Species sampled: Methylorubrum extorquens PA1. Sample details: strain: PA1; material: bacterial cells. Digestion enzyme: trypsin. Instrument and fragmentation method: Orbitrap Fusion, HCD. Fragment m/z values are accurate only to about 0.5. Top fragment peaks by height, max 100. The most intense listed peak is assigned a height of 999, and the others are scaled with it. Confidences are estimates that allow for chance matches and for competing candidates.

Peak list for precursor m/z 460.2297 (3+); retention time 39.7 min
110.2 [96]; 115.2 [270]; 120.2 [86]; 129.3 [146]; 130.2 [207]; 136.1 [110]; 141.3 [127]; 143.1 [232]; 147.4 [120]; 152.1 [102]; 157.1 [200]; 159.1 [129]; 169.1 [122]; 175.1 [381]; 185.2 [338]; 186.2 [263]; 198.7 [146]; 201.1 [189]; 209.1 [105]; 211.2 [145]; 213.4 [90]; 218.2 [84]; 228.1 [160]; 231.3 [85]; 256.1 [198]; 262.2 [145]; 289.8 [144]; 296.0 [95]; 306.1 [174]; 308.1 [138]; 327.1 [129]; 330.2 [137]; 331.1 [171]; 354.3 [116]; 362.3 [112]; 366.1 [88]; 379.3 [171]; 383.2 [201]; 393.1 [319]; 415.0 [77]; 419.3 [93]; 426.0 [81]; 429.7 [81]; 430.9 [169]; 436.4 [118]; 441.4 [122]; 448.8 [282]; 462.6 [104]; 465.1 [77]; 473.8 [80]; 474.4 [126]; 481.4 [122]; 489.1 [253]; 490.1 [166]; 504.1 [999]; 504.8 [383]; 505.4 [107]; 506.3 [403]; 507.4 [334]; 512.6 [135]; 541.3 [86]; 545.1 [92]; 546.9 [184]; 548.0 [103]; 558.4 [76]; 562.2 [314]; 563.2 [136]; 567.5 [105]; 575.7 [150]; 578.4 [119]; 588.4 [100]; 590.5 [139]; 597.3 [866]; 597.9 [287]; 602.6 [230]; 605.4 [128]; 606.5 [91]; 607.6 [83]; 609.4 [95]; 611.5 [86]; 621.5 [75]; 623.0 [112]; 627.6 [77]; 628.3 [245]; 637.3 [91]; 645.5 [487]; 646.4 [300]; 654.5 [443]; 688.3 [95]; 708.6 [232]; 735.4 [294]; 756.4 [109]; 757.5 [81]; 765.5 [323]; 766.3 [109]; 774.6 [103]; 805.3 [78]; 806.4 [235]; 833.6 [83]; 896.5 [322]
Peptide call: ANTDRISDLMSR
Confidence: confident
Mods: none | Chemical formula: C54H95N19O21S | Theoretical neutral mass: 1377.6671 Da | Mass error: +0.2 ppm | Intensity explained: 16% | Bonds covered: 9 of 11 | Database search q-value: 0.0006 | Neutral mass: 1377.667 Da | Stretches of unproven order: D4-R5, I6-S7
Assigned peaks:
y10 2+ 597.3
y11 2+ 654.5
y4 506.3
y1 175.1
y3 393.1
y9 2+ 546.9
y2 262.2
b5 558.4
y5 621.5